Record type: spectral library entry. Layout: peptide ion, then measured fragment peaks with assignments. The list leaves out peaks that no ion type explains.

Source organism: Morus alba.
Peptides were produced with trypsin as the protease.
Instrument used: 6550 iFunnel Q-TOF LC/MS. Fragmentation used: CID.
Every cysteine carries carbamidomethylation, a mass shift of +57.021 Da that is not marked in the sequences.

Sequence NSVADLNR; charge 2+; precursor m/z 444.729
	moz: 588.307 | intensity: 100 | annotation: y5
	moz: 86.096 | intensity: 52 | annotation: immonium L/I
	moz: 435.729 | intensity: 41 | annotation: precursor-H2O 2+
	moz: 72.079 | intensity: 37 | annotation: immonium V
	moz: 687.381 | intensity: 36 | annotation: y6
	moz: 174.085 | intensity: 33 | annotation: a2
	moz: 283.139 | intensity: 30 | annotation: b3-H2O
	moz: 88.038 | intensity: 30 | annotation: immonium D
	moz: 301.155 | intensity: 27 | annotation: b3
	moz: 202.079 | intensity: 20 | annotation: b2
	moz: 517.280 | intensity: 18 | annotation: y4
	moz: 402.239 | intensity: 15 | annotation: y3
	moz: 273.152 | intensity: 15 | annotation: a3
	moz: 500.245 | intensity: 12 | annotation: y4-NH3
	moz: 289.161 | intensity: 7 | annotation: y2
Confidence in the match: 98%

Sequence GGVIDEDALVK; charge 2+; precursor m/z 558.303
	moz: 72.080 | intensity: 100 | annotation: immonium V
	moz: 214.118 | intensity: 76 | annotation: b3
	moz: 789.399 | intensity: 70 | annotation: y7
	moz: 86.096 | intensity: 46 | annotation: immonium L/I
	moz: 902.480 | intensity: 40 | annotation: y8
	moz: 327.202 | intensity: 26 | annotation: b4
	moz: 186.122 | intensity: 16 | annotation: a3
	moz: 451.740 | intensity: 15 | annotation: y8 2+
	moz: 674.369 | intensity: 14 | annotation: y6
	moz: 185.162 | intensity: 14 | annotation: internal-VI-CO
	moz: 299.208 | intensity: 13 | annotation: a4
	moz: 443.235 | intensity: 12 | annotation: y8-NH3 2+
	moz: 501.285 | intensity: 10 | annotation: y9 2+
	moz: 549.794 | intensity: 9 | annotation: precursor-NH3 2+
	moz: 147.112 | intensity: 9 | annotation: y1
	moz: 657.345 | intensity: 8 | annotation: y6-NH3
	moz: 545.333 | intensity: 7 | annotation: y5
	moz: 213.158 | intensity: 6 | annotation: internal-VI
	moz: 431.140 | intensity: 6 | annotation: internal-DEDA
	moz: 129.102 | intensity: 5 | annotation: y1-H2O
	moz: 969.479 | intensity: 4 | annotation: b10
	moz: 771.385 | intensity: 4 | annotation: y7-H2O
	moz: 656.352 | intensity: 4 | annotation: y6-H2O
	moz: 429.199 | intensity: 3 | annotation: internal-EDAL
Confidence in the match: 99%